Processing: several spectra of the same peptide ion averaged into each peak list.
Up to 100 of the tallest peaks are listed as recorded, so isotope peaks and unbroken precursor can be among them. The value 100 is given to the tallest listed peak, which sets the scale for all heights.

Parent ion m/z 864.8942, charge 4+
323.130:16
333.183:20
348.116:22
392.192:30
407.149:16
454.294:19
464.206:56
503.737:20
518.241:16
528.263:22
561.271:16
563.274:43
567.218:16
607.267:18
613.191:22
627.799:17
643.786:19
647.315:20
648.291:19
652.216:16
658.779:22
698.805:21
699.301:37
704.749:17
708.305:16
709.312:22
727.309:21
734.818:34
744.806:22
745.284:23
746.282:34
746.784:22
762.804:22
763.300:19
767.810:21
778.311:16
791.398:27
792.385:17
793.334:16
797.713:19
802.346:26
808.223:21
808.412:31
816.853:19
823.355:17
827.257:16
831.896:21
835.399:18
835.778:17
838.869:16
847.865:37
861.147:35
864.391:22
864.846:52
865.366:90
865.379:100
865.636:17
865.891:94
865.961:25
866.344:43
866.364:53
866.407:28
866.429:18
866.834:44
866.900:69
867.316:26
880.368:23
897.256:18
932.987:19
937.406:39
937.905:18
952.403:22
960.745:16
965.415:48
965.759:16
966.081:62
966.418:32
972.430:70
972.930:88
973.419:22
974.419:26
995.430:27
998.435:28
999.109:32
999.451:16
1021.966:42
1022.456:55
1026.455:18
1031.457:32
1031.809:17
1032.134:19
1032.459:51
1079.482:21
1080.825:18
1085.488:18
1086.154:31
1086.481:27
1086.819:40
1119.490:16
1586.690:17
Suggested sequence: NSYVVPHSESADQVAIDIDYHHN[+0.9840]MYASHQK
Match probability: 60%
Not ruled out: NSYVVPHSESADQVAIDIDYHHNMYASHQ[+0.9840]K (prob. 25%)
The doubt is over which residue is modified.
Identified fragments for the first candidate: y16^2+ M+1 = 972.930, y16^2+ = 972.430, b4 = 464.206, y17^2+ M+1 = 1022.456, y25^3+ = 965.415, b5 = 563.274, y17^2+ = 1021.966, b13-NH3^2+ = 699.301, y27^3+ = 1031.457, y26^3+ = 998.435, b9-H2O = 995.430, y14^2+ = 880.368, b3-NH3 = 348.116, y16^2+ M+2 = 973.419, b13-H2O^2+ = 698.805, b12^2+ = 643.786, y25^3+ M+1 = 965.759

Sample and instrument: The sample under study is from Zea mays. Peptide fragmentation: CID.